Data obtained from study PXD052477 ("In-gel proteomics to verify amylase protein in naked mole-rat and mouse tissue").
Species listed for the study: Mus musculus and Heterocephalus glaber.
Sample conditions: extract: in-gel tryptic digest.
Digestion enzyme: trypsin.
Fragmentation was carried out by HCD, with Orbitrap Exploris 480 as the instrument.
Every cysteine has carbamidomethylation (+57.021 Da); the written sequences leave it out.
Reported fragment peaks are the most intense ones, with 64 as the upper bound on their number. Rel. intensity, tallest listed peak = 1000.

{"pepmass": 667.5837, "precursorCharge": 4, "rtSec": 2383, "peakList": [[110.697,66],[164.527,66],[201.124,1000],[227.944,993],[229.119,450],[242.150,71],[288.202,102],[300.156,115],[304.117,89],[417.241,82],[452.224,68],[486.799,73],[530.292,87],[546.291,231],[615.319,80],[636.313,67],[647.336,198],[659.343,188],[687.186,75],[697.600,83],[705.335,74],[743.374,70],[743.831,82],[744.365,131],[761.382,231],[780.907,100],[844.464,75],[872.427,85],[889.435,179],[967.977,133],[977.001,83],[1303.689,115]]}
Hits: {"DLATSDIQM[Oxidation]VHHSTILQNTEELR": "90%"}
PTMs: oxidation on M9 | Elemental formula: C111H183N33O41S | Theoretical neutral mass: 2666.2970 Da | Precursor error: +3.3 ppm | Bonds covered: 9 of 22 | Observed mass: 2666.306 Da
Marked peaks: y2 (288.202) | y3 (417.241) | y4 (546.291) | y5 (647.336) | y6 (761.382) | y7 (889.435) | y11 (1303.689) | b2 (229.119) | b3 (300.156) | b17^3+ (636.313) | y6-18 (743.374) | y6-17 (744.365) | y16-17^2+ (967.977) | a2 (201.124) | int(IQ) (242.150) | int(TSD) (304.117)